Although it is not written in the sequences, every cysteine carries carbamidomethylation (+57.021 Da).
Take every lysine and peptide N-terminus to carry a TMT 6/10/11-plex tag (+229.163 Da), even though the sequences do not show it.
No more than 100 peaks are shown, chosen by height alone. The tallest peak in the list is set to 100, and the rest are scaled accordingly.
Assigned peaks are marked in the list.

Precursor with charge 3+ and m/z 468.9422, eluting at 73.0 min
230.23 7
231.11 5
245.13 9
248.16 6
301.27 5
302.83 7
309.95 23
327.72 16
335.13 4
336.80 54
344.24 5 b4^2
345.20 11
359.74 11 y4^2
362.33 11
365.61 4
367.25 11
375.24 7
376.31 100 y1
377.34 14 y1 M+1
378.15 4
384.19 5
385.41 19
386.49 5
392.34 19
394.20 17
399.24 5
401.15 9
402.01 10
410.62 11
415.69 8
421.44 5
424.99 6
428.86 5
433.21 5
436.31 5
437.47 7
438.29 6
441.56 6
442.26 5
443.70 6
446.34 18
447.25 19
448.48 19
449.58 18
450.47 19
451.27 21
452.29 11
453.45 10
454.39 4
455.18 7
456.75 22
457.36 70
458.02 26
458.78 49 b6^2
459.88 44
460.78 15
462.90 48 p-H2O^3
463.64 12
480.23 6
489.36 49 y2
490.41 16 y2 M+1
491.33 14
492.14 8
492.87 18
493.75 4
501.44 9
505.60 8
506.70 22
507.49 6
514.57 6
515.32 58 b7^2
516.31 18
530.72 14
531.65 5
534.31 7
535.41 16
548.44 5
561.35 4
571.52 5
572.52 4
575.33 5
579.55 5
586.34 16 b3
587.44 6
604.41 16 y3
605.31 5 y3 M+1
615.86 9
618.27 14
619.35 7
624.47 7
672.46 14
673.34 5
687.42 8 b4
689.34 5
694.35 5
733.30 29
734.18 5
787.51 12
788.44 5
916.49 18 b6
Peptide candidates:
  EVQTNDLK (0.80)
  DSGEQLGIK (0.15)
Different peptides fit this precursor.

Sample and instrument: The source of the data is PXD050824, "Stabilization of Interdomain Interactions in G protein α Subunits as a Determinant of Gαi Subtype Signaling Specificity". Organism: Homo sapiens. The digest was prepared with trypsin. MS/MS on Orbitrap Fusion, fragmentation by CID. Fragment masses are of low resolution, good to about 0.5 m/z.